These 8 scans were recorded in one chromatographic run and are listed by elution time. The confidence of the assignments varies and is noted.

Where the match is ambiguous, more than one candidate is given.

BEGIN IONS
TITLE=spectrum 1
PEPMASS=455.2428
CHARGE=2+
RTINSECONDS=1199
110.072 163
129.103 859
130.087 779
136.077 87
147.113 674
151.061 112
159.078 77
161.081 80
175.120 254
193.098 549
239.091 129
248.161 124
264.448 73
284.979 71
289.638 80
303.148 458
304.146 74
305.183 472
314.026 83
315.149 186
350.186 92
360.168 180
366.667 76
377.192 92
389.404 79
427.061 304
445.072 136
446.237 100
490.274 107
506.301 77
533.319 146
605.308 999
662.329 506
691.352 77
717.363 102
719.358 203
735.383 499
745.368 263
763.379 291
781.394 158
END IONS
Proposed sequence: [+57.0215]-YRLDGTK, probability 70%
Measured neutral mass: 908.471 Da
Interpreted peaks: 129.103 -> y1-H2O, 130.087 -> y1-NH3, 136.077 -> imm. Y, 147.113 -> y1, 159.078 -> int(GT), 193.098 -> a1, 248.161 -> y2, 305.183 -> y3, 360.168 -> b2-NH3, 377.192 -> b2, 446.237 -> precursor-H2O++, 490.274 -> b3, 605.308 -> b4, 662.329 -> b5, 735.383 -> a6, 745.368 -> b6-H2O, 763.379 -> b6

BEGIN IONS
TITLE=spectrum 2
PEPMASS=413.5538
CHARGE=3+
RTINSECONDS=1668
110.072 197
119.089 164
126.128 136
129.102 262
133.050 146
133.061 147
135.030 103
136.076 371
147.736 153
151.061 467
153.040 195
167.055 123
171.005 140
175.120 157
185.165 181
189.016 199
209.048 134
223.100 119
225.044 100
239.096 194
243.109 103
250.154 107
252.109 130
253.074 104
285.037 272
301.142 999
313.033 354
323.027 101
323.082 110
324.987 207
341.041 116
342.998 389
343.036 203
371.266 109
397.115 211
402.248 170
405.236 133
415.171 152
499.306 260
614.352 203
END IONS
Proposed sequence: YNHPLNPQVR isolated at M+1, probability 55%
Measured neutral mass: 1237.640 Da (M+1 peak)
Interpreted peaks: 110.072 -> imm. H, 136.076 -> imm. Y, 175.120 -> y1, 250.154 -> y4++, 402.248 -> y3, 415.171 -> b3, 499.306 -> y4

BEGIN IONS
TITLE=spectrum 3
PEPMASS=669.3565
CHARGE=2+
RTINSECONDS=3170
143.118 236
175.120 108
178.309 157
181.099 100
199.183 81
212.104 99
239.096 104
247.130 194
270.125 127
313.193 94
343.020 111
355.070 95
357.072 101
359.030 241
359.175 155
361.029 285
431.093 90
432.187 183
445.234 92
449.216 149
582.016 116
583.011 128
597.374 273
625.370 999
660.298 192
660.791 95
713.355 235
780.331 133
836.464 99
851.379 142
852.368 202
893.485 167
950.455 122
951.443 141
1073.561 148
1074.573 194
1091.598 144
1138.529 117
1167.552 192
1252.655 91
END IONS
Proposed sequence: KGVSGPVPNGPTLD, probability 65%
Measured neutral mass: 1336.698 Da
Interpreted peaks: 247.130 -> y2, 313.193 -> b7++, 445.234 -> y4, 597.374 -> a7, 625.370 -> b7, 713.355 -> y7, 836.464 -> b9, 893.485 -> b10, 1073.561 -> b12-H2O, 1074.573 -> b12-NH3, 1091.598 -> b12

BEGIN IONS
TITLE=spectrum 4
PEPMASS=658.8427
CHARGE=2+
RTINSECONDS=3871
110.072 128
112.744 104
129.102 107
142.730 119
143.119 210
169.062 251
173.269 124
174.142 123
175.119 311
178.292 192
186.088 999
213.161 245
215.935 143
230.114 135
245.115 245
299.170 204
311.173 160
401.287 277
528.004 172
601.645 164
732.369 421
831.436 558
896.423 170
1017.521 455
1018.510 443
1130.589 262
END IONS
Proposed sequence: GQIWVNGESIGR isolated at M+1, probability 90%
Molecular formula: C57H90N18O18
Bonds covered: 5 of 11
Measured neutral mass: 1315.671 Da (M+1 peak)
Residues whose order the peaks leave open: G1-Q2, N6-G11
Interpreted peaks: 169.062 -> b2-NH3, 175.119 -> y1, 186.088 -> b2, 299.170 -> b3, 732.369 -> y7, 831.436 -> y8, 1017.521 -> y9, 1130.589 -> y10

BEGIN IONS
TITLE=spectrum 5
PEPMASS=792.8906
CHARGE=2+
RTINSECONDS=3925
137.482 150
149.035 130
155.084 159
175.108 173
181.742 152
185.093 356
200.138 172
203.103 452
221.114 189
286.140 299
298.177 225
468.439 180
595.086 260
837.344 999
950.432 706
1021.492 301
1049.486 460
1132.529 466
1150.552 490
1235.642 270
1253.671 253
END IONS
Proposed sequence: YRDTEGDLVTITTT, probability 90%
Molecular formula: C67H109N17O27
Bonds covered: 5 of 13
Measured neutral mass: 1583.767 Da
Residues whose order the peaks leave open: Y1-D7, I11-T12
Interpreted peaks: 203.103 -> y2-H2O, 221.114 -> y2, 286.140 -> int(GDL), 837.344 -> b7, 950.432 -> b8, 1049.486 -> b9, 1132.529 -> b10-H2O, 1150.552 -> b10

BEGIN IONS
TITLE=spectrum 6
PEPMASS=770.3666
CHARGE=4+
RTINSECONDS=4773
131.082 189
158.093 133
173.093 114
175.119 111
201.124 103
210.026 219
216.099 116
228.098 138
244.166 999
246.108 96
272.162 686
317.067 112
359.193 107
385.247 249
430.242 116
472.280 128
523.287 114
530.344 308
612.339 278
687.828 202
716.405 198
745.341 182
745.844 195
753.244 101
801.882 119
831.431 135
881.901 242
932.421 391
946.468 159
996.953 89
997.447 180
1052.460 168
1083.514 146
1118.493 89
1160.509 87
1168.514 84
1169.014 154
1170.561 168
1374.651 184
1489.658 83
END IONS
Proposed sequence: [+57.0215]-TLISSAITNQETC[+57.0215]LDGFSHDDADKQVR, probability 70%
Measured neutral mass: 3077.437 Da
Interpreted peaks: 131.082 -> a1, 158.093 -> y1-NH3, 175.119 -> y1, 201.124 -> int(IS), 216.099 -> int(TN), 228.098 -> int(SSA-H2O), 244.166 -> a2, 246.108 -> int(SSA), 272.162 -> b2, 359.193 -> int(ISSA), 385.247 -> b3, 472.280 -> b4, 530.344 -> y4, 612.339 -> b6-H2O, 687.828 -> y12++, 716.405 -> y6, 745.341 -> y13++, 745.844 -> y13++ 13C, 801.882 -> y14++, 831.431 -> y7, 881.901 -> y15++, 932.421 -> y16++, 946.468 -> y8, 996.953 -> y17++, 997.447 -> y17++ 13C, 1052.460 -> y18-NH3++, 1083.514 -> y9, 1168.514 -> y20++, 1169.014 -> y20++ 13C, 1170.561 -> y10, 1374.651 -> y12, 1489.658 -> y13

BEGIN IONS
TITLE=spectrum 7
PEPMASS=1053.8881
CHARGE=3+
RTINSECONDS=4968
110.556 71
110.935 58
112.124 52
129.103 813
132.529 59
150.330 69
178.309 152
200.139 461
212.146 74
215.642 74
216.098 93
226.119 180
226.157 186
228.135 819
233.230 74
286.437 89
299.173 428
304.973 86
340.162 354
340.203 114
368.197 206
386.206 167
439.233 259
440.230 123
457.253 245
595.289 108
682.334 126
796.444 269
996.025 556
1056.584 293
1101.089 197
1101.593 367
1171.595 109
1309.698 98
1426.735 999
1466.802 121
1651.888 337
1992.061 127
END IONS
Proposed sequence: [+57.0215]-VAASASSSQLPLPQNPKPSADFLPLEGGPAR, probability 40%
Measured neutral mass: 3158.642 Da
Interpreted peaks: 129.103 -> a1, 200.139 -> a2, 216.098 -> int(SQ), 226.119 -> int(PQ), 226.157 -> int(PK), 228.135 -> b2, 299.173 -> b3, 340.162 -> int(PQN), 368.197 -> b4-H2O, 386.206 -> b4, 439.233 -> b5-H2O, 440.230 -> y5-NH3, 457.253 -> y5, 996.025 -> y19++, 1056.584 -> y10, 1101.089 -> y21++, 1101.593 -> y21++ 13C, 1426.735 -> y14, 1651.888 -> y16

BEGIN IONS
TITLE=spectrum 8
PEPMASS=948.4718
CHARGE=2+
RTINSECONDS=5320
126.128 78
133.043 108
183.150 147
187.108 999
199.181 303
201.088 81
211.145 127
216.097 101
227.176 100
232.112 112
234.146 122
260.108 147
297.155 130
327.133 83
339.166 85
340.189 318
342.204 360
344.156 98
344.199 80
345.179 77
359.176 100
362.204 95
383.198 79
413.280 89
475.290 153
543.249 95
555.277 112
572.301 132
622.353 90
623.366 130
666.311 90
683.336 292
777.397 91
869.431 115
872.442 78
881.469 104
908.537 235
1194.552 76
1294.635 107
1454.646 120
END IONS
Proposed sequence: LIDVC[+57.0215]VENAEEFLQSK isolated at M+2, probability 85%
Molecular formula: C82H132N20O29S
Bonds covered: 7 of 15
Measured neutral mass: 1894.929 Da (M+2 peak)
Residues whose order the peaks leave open: V4-V6, E7-E11, S15-K16
Interpreted peaks: 133.043 -> imm. C(cam), 199.181 -> a2, 227.176 -> b2, 234.146 -> y2, 342.204 -> b3, 344.199 -> y3-H2O, 345.179 -> y3-NH3, 359.176 -> int(VC[+57.0215]V), 362.204 -> y3, 475.290 -> y4, 622.353 -> y5, 1194.552 -> y10

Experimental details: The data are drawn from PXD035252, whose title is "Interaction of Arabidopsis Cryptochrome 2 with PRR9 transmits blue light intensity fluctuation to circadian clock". This sample is of Arabidopsis thaliana origin. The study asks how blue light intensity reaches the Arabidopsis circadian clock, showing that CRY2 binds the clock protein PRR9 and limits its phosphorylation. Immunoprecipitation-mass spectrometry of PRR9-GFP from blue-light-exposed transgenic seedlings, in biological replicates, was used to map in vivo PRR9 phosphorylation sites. Recorded for this sample: genotype: PRR9:PRR9-GFP transgenic; material: seedlings; treatment: blue light 40 µmol m-2 s-1; time: 5 h blue light from ZT0 (ZT5); medium: MS medium with 3% sucrose; extract: GFP-Trap immunoprecipitation of PRR9-GFP, on-bead trypsin digest. Proteins were proteolysed with trypsin. Fragmentation: HCD; instrument: Orbitrap Fusion Lumos.